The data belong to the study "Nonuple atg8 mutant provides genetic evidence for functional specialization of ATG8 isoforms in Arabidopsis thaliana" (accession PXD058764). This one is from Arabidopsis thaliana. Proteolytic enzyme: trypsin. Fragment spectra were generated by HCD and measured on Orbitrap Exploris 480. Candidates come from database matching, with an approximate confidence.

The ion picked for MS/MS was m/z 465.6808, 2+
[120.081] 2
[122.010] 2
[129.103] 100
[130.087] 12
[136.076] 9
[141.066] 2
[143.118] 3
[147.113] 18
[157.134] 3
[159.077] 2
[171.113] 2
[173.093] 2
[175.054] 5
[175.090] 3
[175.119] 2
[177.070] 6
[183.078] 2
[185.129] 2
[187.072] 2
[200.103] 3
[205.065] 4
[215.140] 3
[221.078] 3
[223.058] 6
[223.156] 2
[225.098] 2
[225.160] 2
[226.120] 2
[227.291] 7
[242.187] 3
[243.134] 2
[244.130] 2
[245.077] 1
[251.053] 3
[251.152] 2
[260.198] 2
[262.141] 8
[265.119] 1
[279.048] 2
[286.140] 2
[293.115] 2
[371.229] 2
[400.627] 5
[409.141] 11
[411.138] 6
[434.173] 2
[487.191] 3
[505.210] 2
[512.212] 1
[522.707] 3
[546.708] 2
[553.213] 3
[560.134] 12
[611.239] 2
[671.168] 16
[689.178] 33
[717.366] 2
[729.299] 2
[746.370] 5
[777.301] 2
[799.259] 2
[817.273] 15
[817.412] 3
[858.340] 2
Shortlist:
  LKEC[Methylthio]C[Methylthio]DK, 99%
Modified residues: methylthio (MMTS) blocking on C4 and methylthio (MMTS) blocking on C5
Elemental formula: C35H63N9O12S4
Calculated mass: 929.3479 Da
Mass error: -0.9 ppm
Intensity explained: 65%
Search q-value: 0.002
Protein: Albumin (ALB, P02769)
Residues: 298-304
Residues whose order the peaks leave open: none
Fragment annotation: y1-H2O at 129.10, y1-NH3 at 130.09, y1 at 147.11, b2-NH3 at 225.16, b2 at 242.19, y2-H2O at 244.13, y2 at 262.14, b3 at 371.23, y6-NH3++ at 400.63, y6++ at 409.14, y3 at 411.14, y4 at 560.13, y5-H2O at 671.17, y5 at 689.18, y6-H2O at 799.26, y6 at 817.27